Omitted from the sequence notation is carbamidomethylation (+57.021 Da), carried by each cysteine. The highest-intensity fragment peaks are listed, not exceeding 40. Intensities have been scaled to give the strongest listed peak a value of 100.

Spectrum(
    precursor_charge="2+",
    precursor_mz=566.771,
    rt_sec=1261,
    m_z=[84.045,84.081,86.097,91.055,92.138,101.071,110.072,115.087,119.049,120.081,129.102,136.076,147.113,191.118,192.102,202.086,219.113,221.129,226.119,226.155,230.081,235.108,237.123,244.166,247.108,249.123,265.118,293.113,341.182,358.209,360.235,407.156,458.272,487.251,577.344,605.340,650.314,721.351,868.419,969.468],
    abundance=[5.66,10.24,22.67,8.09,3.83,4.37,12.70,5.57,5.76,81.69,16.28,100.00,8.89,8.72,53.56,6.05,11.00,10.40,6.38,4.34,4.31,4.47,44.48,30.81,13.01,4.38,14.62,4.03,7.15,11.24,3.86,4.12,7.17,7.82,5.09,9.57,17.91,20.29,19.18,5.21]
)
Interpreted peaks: 147.113 y(1) +K | 244.166 y(2) +P | 358.209 y(3) +N | 487.251 y(4) +E | 650.314 y(5) +Y | 721.351 y(6) +A | 868.419 y(7) +F | 969.468 y(8) +T | 265.118 b(2) +YT | 129.102 y(1)-H2O | 226.155 y(2)-H2O | 341.182 y(3)-NH3 | 247.108 b(2)-H2O | 237.123 a(2) | 191.118 internal-FA-CO | 219.113 internal-FA | 221.129 internal-TF-CO | 235.108 internal-AY | 249.123 internal-TF | 293.113 internal-YE | 407.156 internal-YEN | 84.045 E-H2O immonium | 84.081 K-NH3 immonium | 120.081 F immonium | 136.076 Y immonium
Call: YTFAYENPK (prob. 0.99)
Modifications: none
Cleavages seen: 8 of 8

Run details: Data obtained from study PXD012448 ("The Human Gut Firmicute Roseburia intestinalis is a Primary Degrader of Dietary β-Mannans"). The sample was obtained from Roseburia intestinalis L1-82. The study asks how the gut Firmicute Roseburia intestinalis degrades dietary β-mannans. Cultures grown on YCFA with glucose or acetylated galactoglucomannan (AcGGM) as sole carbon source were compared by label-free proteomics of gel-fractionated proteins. The sample: strain: L1-82; genome: PRJNA30005; medium: YCFA with 0.5% acetylated galactoglucomannan; time: mid-exponential phase. Proteolytic enzyme: trypsin. The fragmentation method was HCD, and the measurements were made on Q Exactive.